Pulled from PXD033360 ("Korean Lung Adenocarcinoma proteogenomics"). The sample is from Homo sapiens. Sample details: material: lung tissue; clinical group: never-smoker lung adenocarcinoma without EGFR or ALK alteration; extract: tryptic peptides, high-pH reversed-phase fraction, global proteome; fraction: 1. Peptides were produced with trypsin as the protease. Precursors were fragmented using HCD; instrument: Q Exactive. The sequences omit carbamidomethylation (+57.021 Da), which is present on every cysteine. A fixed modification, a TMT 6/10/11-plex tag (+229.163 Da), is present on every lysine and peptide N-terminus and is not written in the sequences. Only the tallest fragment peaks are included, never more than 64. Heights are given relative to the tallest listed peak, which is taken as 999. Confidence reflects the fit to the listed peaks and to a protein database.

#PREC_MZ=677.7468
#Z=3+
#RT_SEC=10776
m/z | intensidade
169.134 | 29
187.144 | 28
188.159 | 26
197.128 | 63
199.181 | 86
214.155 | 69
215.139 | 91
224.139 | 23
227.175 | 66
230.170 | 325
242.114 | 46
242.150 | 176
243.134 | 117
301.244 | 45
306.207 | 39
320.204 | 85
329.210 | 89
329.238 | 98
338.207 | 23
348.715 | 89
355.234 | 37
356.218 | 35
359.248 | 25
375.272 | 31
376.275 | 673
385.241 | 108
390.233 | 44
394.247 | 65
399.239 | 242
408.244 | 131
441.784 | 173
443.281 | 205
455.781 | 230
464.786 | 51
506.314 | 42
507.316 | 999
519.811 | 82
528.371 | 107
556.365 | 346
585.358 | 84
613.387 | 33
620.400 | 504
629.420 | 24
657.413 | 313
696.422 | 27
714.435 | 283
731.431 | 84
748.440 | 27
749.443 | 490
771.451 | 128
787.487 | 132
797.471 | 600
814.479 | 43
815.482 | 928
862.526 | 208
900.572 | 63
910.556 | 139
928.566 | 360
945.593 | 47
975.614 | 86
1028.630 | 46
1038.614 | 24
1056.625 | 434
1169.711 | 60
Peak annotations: 376.275 (y1 +K), 507.316 (y2 +M), 620.400 (y3 +I), 749.443 (y4 +E), 862.526 (y5 +L), 975.614 (y6 +L), 329.238 (b1 +V), 443.281 (b2 +N), 556.365 (b3 +L), 657.413 (b4 +T), 714.435 (b5 +G), 815.482 (b6 +T), 928.566 (b7 +I), 1056.625 (b8 +Q), 1169.711 (b9 +L), 359.248 (y1-NH3), 731.431 (y4-H2O), 696.422 (b5-H2O), 797.471 (b6-H2O), 910.556 (b7-H2O), 1038.614 (b8-H2O), 301.244 (a1), 528.371 (a3), 629.420 (a4), 787.487 (a6), 900.572 (a7), 1028.630 (a8), 187.144 (int LT-CO), 197.128 (int LT-H2O), 199.181 (int LL-CO), 214.155 (int IQ-CO), 215.139 (int LT), 227.175 (int LL), 242.150 (int IQ), 243.134 (int LE), 338.207 (int LLE-H2O), 355.234 (int IQL), 356.218 (int LLE), 230.170 (cleaved tag)
Assignment: VNLTGTIQLLEIMK
Assignment confidence: near certain
Backbone bonds with an ion: 13 of 13
Protein match: UDP-glucose 4-epimerase (GALE, Q14376)
Protein's organism: Homo sapiens
Neutral mass: 2030.219 Da
Order not shown by the fragments: none